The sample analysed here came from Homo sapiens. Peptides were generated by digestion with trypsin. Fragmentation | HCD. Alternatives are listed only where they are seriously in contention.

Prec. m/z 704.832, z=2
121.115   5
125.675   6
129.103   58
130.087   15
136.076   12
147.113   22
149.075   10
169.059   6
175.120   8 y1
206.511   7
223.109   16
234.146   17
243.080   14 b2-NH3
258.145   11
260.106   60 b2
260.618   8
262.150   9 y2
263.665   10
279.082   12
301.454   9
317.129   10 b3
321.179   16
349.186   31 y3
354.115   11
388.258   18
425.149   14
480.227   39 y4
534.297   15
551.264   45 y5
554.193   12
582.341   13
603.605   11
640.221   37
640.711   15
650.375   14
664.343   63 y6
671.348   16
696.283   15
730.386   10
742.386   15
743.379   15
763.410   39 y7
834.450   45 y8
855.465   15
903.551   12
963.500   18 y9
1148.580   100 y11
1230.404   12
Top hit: MQGQEAVLAMSSR at M+1
Confidence in the match: more likely than not, 80%
Lower-ranked matches: MQGQ[+0.9840]EAVLAMSSR (less likely, 10%)
Source protein: Splicing factor 3B subunit 3 (SF3B3, Q15393)
Position in protein: 706-718
Neutral mass: 1407.649 Da (M+1 peak)